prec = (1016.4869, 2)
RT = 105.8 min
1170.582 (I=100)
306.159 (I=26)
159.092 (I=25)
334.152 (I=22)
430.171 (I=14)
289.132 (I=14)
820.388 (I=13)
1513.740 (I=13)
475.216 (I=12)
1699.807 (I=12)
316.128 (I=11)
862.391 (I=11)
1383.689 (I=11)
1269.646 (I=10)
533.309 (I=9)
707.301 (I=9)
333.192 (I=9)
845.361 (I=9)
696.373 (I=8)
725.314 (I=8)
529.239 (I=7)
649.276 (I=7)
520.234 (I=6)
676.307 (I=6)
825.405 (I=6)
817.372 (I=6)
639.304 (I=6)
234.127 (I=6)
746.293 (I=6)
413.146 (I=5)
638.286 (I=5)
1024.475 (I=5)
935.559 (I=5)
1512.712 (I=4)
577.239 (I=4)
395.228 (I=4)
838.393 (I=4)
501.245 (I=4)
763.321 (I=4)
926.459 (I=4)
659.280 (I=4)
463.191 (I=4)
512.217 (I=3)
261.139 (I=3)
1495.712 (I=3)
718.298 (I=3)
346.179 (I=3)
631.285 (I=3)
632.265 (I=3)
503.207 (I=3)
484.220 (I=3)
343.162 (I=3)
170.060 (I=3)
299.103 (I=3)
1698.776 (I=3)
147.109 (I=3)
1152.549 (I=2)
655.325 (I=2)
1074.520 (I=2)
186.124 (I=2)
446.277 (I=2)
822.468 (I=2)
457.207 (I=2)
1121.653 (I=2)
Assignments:
- y2, 333.192
- y3, 446.277
- y4, 533.309
- y5, 696.373
- y6, 825.405
- y7, 926.459
- y9, 1170.582
- y10, 1269.646
- y11, 1383.689
- y12, 1512.712
- b2, 334.152
- b3, 520.234
- b4, 649.276
- b5, 763.321
- b6, 862.391
- b13, 1699.807
- y12-NH3, 1495.712
- b5-NH3, 746.293
- b6-NH3, 845.361
- a2, 306.159
- internal WE, 316.128
- internal ENV, 343.162
- internal WEN, 430.171
- internal PFTE, 475.216
- internal WENV, 529.239
- internal FWEN, 577.239
- internal PFTEY, 638.286
- internal PFTEYS, 725.314
- immonium W, 159.092
Proposed peptide: WFWENVPFTEYSIWK (confidence 99%)
PTMs: none
Molecular formula: C103H130N20O24
Calculated monoisotopic mass: 2030.9567 Da
Precursor error: +1.3 ppm
Bonds covered: 11 of 14
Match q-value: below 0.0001
Protein match: Uncharacterized protein (SMACR_02671, A0A8S9A356)
Probable co-eluting peptide: YGLVPQTLYPDSFNASSSSVLNSIIFTK, 3+, precursor 1016.86. Ions: y3 395.228, y7 822.468, y8 935.559, y10 1121.653

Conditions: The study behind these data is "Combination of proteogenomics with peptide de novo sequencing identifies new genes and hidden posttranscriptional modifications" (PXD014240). Source organism: Sordaria macrospora. The sample: strain: R19027 (wild type); genotype: wild type; genome: PRJNA391581; material: mycelium; time: 7 days; medium: BMM liquid medium; method: trypsin digestion, pH 8. Proteins were subjected to digestion with trypsin.